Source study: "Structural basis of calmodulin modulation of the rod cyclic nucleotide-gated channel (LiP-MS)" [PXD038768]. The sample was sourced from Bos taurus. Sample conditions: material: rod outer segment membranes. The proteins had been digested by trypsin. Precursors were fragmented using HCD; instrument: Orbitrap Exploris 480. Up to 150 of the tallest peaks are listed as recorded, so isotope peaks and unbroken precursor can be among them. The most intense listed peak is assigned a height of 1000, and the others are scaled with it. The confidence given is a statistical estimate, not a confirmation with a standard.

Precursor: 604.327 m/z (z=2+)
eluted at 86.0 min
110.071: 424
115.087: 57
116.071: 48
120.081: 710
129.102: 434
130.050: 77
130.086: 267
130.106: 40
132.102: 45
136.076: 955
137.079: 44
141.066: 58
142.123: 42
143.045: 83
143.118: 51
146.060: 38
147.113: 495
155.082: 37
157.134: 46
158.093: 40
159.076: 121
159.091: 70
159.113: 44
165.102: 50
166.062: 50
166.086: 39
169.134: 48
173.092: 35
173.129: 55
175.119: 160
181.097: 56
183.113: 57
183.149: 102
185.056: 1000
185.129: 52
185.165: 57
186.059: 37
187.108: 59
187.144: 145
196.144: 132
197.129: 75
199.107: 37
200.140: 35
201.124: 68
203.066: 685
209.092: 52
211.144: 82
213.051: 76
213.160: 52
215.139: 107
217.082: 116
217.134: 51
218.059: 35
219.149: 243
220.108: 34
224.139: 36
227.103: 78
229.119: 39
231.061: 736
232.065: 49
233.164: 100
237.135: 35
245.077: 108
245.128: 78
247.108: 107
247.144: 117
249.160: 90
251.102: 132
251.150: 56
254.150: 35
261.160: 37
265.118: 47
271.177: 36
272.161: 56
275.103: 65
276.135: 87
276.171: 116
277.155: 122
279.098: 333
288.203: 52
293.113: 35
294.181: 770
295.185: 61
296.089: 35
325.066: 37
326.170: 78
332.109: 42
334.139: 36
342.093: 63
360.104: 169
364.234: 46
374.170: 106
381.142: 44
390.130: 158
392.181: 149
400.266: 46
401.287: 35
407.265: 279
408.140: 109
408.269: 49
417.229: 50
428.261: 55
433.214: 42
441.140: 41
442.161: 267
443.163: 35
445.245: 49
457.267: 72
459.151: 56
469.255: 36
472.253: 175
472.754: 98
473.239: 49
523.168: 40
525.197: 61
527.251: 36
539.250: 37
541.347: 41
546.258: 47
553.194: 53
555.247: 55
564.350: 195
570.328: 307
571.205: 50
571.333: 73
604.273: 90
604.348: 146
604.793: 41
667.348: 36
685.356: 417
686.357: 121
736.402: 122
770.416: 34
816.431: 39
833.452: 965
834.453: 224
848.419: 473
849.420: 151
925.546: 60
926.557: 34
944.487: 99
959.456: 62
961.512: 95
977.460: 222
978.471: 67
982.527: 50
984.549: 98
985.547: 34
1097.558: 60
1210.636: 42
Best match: VFQPGDYIIR
Certainty: very strong
Also possible: none found
Modified residues: none
Backbone bonds with an ion: 7 of 9
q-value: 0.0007
Peaks accounted for: [(120.081, "F immonium"), (136.076, "Y immonium"), (137.079, "Y immonium M+1"), (158.093, "y1-NH3"), (175.119, "y1"), (219.149, "a2"), (247.144, "b2"), (271.177, "y2-NH3"), (288.203, "y2"), (392.181, "internal-DYI"), (401.287, "y3"), (417.229, "y7++"), (472.253, "b4"), (546.258, "internal-PGDYI"), (564.350, "y4"), (736.402, "y6"), (816.431, "y7-NH3"), (833.452, "y7"), (834.453, "y7 M+1"), (944.487, "y8-NH3"), (961.512, "y8")]